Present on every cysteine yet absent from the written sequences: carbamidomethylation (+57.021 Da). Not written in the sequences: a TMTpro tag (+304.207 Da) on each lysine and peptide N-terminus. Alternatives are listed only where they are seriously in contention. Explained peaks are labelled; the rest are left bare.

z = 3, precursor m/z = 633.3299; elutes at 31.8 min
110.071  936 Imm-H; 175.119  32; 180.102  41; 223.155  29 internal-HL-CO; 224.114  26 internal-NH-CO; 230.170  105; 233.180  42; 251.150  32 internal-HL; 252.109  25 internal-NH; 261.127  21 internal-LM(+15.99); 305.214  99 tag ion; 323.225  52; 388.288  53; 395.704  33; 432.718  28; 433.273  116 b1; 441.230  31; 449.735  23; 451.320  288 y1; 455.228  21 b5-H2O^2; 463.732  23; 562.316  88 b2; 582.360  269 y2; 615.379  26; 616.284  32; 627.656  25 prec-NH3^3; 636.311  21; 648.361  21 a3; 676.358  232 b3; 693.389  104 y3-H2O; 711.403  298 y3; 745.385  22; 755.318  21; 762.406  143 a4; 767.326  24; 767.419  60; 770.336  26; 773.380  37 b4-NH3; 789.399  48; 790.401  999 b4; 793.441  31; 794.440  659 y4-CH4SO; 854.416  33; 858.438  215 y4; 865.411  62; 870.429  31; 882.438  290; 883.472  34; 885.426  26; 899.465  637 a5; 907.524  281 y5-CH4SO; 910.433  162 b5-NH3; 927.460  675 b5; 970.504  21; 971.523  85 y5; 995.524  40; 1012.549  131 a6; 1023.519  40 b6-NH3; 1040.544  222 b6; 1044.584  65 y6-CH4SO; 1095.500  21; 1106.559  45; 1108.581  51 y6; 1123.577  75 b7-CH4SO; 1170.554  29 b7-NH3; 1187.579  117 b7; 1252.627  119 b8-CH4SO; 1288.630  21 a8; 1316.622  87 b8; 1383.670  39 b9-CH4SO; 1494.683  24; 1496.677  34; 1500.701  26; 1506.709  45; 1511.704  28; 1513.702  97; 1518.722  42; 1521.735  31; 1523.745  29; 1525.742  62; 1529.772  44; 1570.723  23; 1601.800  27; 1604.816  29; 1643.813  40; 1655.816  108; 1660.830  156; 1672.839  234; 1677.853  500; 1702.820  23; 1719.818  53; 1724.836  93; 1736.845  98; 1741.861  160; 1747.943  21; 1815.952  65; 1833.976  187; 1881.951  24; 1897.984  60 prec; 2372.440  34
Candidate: QENNHLM(+15.99)EMK (confident, 99%)
Mods: oxidation on M7 | Calculated mass: 1896.9683 Da | Explained intensity: 67% | Cleavages seen: 9 of 9 | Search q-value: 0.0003 | Source protein: Rho-associated protein kinase 2 (Rock2, Q62868) | Position in protein: 829-838 | Organism: Rattus norvegicus

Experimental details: Sample origin: Rattus norvegicus. Sample details: material: hippocampus; time: young adult (8 weeks old at start); tmt mix: ethanol gavage and water gavage rats; fraction: 18. Cleavage enzyme: trypsin. MS instrument: Q Exactive HF.